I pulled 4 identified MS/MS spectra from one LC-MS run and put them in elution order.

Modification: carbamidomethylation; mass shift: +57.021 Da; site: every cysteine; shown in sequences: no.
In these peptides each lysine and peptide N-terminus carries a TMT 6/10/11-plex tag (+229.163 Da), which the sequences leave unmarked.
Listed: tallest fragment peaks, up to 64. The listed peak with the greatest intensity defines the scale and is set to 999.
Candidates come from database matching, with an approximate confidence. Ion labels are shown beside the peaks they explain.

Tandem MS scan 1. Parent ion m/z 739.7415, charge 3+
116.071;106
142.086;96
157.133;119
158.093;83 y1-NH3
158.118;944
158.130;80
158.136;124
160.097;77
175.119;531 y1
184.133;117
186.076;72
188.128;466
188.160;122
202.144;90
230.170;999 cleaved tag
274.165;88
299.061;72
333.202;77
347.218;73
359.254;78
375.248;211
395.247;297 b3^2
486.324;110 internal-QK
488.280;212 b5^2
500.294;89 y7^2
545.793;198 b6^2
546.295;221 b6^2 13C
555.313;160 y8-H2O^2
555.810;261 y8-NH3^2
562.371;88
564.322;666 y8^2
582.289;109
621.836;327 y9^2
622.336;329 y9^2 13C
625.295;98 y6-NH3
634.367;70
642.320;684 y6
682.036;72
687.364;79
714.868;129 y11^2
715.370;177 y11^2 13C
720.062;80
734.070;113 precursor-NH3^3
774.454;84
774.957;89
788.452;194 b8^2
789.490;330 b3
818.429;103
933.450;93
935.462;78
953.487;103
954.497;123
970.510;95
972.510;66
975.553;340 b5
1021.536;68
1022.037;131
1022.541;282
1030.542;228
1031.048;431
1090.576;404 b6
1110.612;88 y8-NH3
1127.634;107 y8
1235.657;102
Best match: SKDADDQKPGPSER
Assignment confidence: 90%
Molecular formula: C85[13C]12H160N23[15N]3O32
Precursor mass error: +1.0 ppm
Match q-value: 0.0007

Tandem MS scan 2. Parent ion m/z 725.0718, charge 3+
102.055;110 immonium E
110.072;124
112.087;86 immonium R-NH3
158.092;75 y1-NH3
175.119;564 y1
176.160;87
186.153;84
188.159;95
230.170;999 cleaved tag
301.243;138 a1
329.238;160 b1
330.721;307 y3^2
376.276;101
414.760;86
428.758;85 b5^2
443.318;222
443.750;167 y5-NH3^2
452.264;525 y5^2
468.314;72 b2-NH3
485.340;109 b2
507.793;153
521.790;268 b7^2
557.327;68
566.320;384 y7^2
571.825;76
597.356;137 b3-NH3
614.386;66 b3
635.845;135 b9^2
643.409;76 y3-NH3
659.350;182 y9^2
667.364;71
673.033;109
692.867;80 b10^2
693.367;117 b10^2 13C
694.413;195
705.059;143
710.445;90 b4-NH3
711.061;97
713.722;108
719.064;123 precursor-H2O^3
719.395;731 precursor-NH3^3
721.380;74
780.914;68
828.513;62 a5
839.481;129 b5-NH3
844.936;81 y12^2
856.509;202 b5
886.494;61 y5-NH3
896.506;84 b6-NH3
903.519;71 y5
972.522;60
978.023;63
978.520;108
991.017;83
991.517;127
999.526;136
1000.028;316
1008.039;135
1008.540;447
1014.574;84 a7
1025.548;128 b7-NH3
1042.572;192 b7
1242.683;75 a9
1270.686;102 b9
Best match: VRELEGEVENEQKR
Assignment confidence: 99%
Molecular formula: C86[13C]8H159N25[15N]2O31
Precursor mass error: +1.4 ppm
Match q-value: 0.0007

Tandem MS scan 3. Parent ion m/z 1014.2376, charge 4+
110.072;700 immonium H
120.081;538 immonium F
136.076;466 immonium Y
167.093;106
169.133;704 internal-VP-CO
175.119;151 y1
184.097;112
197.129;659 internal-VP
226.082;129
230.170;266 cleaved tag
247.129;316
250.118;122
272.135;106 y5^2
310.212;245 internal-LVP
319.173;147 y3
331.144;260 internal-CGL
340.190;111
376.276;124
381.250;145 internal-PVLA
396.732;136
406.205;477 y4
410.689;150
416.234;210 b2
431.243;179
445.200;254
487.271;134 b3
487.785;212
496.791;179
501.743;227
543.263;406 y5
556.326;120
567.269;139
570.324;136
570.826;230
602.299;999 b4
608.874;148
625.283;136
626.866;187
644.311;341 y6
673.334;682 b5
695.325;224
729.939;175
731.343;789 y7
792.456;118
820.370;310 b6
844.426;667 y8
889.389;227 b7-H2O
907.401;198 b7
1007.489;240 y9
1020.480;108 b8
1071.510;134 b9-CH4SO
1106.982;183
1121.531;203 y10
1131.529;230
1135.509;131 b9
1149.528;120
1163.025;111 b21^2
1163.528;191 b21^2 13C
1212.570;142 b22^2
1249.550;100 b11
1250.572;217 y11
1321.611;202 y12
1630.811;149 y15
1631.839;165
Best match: GEADAM[+15.9949]SLDGGFAYVAGHCGLVPVLAENYLSTHSSGR
Assignment confidence: 99%
Molecular formula: C172[13C]4H270N47[15N]O58S2
Precursor mass error: +0.3 ppm
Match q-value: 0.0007

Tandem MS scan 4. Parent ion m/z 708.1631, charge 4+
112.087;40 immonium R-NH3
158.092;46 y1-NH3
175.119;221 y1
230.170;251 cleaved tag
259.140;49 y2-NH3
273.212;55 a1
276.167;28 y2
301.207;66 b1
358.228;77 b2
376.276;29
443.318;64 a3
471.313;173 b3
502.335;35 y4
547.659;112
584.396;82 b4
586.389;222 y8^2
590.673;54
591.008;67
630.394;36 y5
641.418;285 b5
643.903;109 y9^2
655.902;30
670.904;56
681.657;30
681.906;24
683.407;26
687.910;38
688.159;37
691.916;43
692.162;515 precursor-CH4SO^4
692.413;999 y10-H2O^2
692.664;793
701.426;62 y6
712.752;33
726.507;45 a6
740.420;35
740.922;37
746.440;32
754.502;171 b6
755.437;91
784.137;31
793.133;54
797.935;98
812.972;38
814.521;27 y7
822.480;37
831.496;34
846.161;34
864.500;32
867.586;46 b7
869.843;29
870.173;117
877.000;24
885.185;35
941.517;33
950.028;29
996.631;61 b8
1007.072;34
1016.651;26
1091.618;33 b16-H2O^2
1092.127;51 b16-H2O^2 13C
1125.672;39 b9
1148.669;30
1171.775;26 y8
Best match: AGLLGLLEEM[+15.9949]RDDKLAQLITR
Assignment confidence: 99%
Molecular formula: C118[13C]8H219N31[15N]2O37S
Precursor mass error: +1.2 ppm
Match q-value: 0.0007

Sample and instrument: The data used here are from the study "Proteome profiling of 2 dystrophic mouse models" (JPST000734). Species sampled: Mus musculus. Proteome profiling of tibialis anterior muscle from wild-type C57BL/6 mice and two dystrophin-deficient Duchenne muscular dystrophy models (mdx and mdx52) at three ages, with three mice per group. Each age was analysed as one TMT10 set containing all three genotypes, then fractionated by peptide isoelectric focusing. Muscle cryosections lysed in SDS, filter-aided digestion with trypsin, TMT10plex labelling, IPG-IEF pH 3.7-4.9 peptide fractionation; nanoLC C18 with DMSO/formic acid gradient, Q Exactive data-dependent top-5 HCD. Conditions of this sample: strain: C57BL/6 background; material: tibialis anterior muscle; health: mixed: healthy and Duchenne muscular dystrophy models; multiplexed genotypes: wild type, mdx, mdx52 (3 mice each); fraction: IEF fraction 63. The protein sample was treated with trypsin for digestion. Instrument: Q Exactive; fragmentation: HCD.